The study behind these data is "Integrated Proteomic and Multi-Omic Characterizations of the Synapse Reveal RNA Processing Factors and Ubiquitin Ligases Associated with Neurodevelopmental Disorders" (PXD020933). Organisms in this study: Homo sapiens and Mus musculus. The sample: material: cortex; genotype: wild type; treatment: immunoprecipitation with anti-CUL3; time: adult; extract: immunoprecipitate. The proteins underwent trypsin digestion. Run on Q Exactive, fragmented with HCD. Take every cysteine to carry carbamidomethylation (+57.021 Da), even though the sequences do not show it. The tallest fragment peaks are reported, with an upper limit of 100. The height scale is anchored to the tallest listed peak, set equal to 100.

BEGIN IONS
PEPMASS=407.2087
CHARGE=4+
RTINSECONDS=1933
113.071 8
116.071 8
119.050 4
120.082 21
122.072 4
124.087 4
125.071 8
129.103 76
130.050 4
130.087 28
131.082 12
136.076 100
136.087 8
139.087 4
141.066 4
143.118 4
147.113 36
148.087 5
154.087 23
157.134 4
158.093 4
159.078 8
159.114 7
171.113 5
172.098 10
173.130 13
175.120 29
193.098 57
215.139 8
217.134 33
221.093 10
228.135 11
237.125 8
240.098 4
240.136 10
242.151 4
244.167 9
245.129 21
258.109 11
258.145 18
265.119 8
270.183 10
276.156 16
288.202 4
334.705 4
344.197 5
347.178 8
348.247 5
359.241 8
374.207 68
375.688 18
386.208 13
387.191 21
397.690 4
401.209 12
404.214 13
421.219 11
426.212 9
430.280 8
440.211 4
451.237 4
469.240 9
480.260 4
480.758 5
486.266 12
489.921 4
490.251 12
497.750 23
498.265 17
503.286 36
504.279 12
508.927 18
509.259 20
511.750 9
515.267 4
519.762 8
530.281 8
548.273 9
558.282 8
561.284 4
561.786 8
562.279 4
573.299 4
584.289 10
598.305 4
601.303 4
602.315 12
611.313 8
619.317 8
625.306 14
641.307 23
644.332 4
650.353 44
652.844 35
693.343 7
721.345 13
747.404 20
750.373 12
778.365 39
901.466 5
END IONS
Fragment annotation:
147.113,y1 +K
276.156,y2 +E
404.214,y3 +Q
503.286,y4 +V
650.353,y5 +F
747.404,y6 +P
374.207,y6++
602.315,y9++ +YRH
652.844,y10++ +T
489.921,y11+++ +Y
508.927,y12+++ +G
159.078,b2 +TG
440.211,b7++
562.279,b9++ +PF
129.103,y1-H2O
130.087,y1-NH3
258.145,y2-H2O
386.208,y3-H2O
387.191,y3-NH3
644.332,y10-NH3++
141.066,b2-H2O
131.082,a2
344.197,internal PFV
421.219,internal TYR
558.282,internal TYRH
584.289,internal YTYR
601.303,internal PFVQE
120.082,immonium F
136.076,immonium Y
509.259,y12+++ iso1
Assignment: TGYTYRHPFVQEK
Estimated probability: 99%
PTMs: none | Chemical formula: C75H108N20O21 | Share of listed intensity explained: 48% | Bonds covered: 10 of 12 | Neutral mass: 1624.806 Da